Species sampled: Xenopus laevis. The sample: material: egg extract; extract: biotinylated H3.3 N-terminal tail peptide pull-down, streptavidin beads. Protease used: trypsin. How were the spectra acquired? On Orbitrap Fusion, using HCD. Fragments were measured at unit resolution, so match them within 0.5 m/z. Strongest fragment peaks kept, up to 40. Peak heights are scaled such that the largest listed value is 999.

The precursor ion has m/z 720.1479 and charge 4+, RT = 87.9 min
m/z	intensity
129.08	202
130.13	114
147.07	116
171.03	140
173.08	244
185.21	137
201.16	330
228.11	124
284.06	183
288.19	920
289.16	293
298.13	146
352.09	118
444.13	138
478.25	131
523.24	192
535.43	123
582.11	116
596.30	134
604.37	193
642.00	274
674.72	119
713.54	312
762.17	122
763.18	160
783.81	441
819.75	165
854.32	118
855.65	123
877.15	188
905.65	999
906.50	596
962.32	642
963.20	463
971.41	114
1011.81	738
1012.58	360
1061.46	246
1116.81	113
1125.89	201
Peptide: LSINAEEVVLGDLVEVKGGDRIPADLR - almost certain, 99%
Monoisotopic mass: 2876.5607 Da | Precursor error: +0.6 ppm | Bonds covered: 13 of 26 | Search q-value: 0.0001 | Observed mass: 2876.562 Da | Order not fixed by the main ion series: L1-S2, N4-E6, E15-K17, G18-D25, L26-R27
Fragment assignments: a2 (173.08); b2 (201.16); y2 (288.19); y8^2 or b9^2 (478.25); y10^2 (535.43); y17^3 (604.37); y18^3 (642.00); y13^2 (713.54); y14^2 (763.18); y15^2 (819.75); y24^3 (855.65); y16^2 (877.15); y17^2 (905.65); y18^2 or b19^2 (962.32); y19^2 (1011.81); y20^2 (1061.46); y21-H2O^2 (1116.81); y21^2 (1125.89)